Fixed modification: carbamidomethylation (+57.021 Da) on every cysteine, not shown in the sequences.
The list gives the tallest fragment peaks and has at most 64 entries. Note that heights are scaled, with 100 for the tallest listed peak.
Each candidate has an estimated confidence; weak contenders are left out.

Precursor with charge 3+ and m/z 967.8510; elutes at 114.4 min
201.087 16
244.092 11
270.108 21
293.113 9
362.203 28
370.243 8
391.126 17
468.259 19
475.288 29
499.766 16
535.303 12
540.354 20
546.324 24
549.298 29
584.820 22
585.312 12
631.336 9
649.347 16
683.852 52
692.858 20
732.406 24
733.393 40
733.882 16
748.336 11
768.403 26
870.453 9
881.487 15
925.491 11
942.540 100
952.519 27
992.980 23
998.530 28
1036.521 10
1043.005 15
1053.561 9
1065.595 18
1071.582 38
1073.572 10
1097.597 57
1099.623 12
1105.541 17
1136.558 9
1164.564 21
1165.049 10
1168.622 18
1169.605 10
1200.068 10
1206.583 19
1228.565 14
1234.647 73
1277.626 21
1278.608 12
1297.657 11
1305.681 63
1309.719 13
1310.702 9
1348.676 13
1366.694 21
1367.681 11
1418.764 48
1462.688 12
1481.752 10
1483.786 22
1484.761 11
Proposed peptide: KGLAGLSQDQVAESVIAYEPIWAIGTGK (0.99)
Modified residues: none
Chemical formula: C131H209N33O41
Monoisotopic mass: 2900.5284 Da
Error: +1.0 ppm
Share of listed intensity explained: 69%
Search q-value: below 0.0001
Neutral mass: 2900.531 Da
Residues the ladder does not order: K1-A4, G5-L6, S7-D9, P20-I21, G25-K28
Assigned peaks:
201.087 16 int AE
244.092 11 int QD
270.108 21 ?
293.113 9 int YE
362.203 28 y4
370.243 8 b4
391.126 17 ?
468.259 19 int PIWA
475.288 29 y5
499.766 16 b10(2+)
535.303 12 ?
540.354 20 b6
546.324 24 y6
549.298 29 b11(2+)
584.820 22 b12(2+)
585.312 12 ?
631.336 9 ?
649.347 16 b13(2+)
683.852 52 b14-18(2+)
692.858 20 b14(2+)
732.406 24 y7
733.393 40 b15-18(2+)
733.882 16 b15-17(2+)
748.336 11 ?
768.403 26 ?
870.453 9 b9
881.487 15 ?
925.491 11 ?
942.540 100 y9
952.519 27 y18(2+)
992.980 23 ?
998.530 28 b10
1036.521 10 ?
1043.005 15 ?
1053.561 9 y10-18
1065.595 18 ?
1071.582 38 y10
1073.572 10 ?
1097.597 57 b11
1099.623 12 ?
1105.541 17 ?
1136.558 9 ?
1164.564 21 ?
1165.049 10 ?
1168.622 18 b12
1169.605 10 b22-18(2+)
1200.068 10 ?
1206.583 19 ?
1228.565 14 ?
1234.647 73 y11
1277.626 21 ?
1278.608 12 ?
1297.657 11 b13
1305.681 63 y12
1309.719 13 ?
1310.702 9 ?
1348.676 13 ?
1366.694 21 b14-18
1367.681 11 b14-17
1418.764 48 y13
1462.688 12 ?
1481.752 10 ?
1483.786 22 b15
1484.761 11 ?

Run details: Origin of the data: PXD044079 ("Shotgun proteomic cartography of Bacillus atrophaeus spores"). In terms of species, the sample is from Bacillus atrophaeus ATCC 9372. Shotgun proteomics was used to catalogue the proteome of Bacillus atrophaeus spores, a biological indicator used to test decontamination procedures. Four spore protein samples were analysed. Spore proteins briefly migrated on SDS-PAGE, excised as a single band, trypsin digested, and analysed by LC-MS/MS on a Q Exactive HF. The sample: strain: ATCC 9372; material: spores; extract: SDS-PAGE single band, trypsin digest. Peptides were generated by digestion with trypsin. MS/MS acquired on Q Exactive HF.